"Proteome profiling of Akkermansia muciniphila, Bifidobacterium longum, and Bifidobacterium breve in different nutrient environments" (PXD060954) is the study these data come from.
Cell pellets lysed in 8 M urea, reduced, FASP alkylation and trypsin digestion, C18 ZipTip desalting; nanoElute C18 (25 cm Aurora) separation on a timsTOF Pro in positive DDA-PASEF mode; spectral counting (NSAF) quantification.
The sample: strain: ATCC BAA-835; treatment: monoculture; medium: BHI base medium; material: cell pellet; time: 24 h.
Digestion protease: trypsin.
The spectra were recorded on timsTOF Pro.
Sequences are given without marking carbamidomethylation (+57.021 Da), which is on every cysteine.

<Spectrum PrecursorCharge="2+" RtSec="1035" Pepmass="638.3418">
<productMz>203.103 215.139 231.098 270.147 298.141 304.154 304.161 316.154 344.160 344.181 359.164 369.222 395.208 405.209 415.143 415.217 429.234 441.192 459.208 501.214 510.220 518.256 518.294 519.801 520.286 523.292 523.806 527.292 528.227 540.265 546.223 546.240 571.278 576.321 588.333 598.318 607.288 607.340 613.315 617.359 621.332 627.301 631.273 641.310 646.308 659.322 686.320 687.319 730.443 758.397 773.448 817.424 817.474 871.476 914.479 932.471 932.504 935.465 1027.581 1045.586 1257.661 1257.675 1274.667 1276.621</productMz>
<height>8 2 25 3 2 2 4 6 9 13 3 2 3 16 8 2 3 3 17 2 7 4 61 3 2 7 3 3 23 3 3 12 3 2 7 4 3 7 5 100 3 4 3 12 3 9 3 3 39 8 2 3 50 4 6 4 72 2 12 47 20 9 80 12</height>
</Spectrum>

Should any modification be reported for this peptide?
No modifications to list.

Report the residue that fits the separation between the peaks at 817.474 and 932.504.
The spacing of 115.030 matches aspartate (D), whose residue mass is 115.027.

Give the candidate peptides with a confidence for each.
TEIDSIVLTER, 0.99

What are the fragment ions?
304.161 (y2); 405.209 (y3); 518.294 (y4); 617.359 (y5); 730.443 (y6); 817.474 (y7); 932.504 (y8); 1045.586 (y9); 523.292 (y9^2); 231.098 (b2); 344.181 (b3); 459.208 (b4); 546.240 (b5); 659.322 (b6); 758.397 (b7); 871.476 (b8); 1027.581 (y9-H2O); 441.192 (b4-H2O); 528.227 (b5-H2O); 641.310 (b6-H2O); 203.103 (a2); 215.139 (int(LT)); 415.217 (int(DSIV)); 429.234 (int(IDSI))

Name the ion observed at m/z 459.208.
For m/z 459.208, the assignment is b4: the first 4 residues (TEID), charge 1+.

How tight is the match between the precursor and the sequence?
theoretical_mz=638.3432; error=-2.2 ppm.

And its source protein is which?
non-specific serine/threonine protein kinase (Amuc_1421, B2UKX1), residues 597 to 607.